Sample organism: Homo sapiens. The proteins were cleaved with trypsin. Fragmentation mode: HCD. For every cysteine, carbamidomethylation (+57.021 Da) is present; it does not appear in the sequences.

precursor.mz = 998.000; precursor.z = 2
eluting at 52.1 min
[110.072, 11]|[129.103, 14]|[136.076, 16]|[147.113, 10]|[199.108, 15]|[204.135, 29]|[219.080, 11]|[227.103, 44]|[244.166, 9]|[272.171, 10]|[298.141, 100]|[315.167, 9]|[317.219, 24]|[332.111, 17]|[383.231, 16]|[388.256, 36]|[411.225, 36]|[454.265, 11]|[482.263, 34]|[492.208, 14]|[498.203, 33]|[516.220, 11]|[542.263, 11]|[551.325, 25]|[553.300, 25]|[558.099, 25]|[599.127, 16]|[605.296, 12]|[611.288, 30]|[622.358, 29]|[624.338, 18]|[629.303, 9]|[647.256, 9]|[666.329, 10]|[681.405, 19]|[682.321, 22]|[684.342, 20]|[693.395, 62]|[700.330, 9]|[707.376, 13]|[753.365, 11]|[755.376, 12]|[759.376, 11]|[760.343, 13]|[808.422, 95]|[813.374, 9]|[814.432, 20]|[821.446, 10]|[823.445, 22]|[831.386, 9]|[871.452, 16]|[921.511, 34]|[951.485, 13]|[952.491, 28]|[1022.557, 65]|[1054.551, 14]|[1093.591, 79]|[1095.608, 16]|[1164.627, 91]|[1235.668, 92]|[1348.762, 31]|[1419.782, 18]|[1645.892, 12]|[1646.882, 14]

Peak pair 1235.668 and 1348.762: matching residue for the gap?
With a residue mass of 113.084, leucine or isoleucine (L/I) matches the gap of 113.094.

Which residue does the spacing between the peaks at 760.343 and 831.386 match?
Gap of 71.043 observed, consistent with residue mass 71.037 for alanine (A).

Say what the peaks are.
129.103 (y1-H2O) | 136.076 (immonium Y) | 147.113 (y1) | 199.108 (internal-PE-CO) | 204.135 (y2) | 219.080 (b2) | 227.103 (internal-PE) | 298.141 (internal-PEA) | 315.167 (internal-AAAT) | 317.219 (y3) | 332.111 (b3-H2O) | 388.256 (y4) | 411.225 (internal-PEAL) | 482.263 (internal-PEALA) | 551.325 (y5) | 553.300 (internal-PEALAA) | 622.358 (y6) | 647.256 (b6) | 693.395 (y7) | 760.343 (b7) | 808.422 (y8) | 813.374 (b8-H2O) | 814.432 (y17-H2O++) | 823.445 (y17++) | 831.386 (b8) | 921.511 (y9) | 1022.557 (y10) | 1093.591 (y11) | 1164.627 (y12) | 1235.668 (y13) | 1348.762 (y14) | 1419.782 (y15) | 1645.892 (y17) | 1646.882 (y17 M+1)

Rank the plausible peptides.
MSMPEALAAATIN[+0.9840]AAYALGK (prob. 99%)

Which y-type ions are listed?
y1, y2, y3, y4, y5, y6, y7, y8, y9, y10, y11, y12, y13, y14, y15 and y17.

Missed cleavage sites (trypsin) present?
No, none.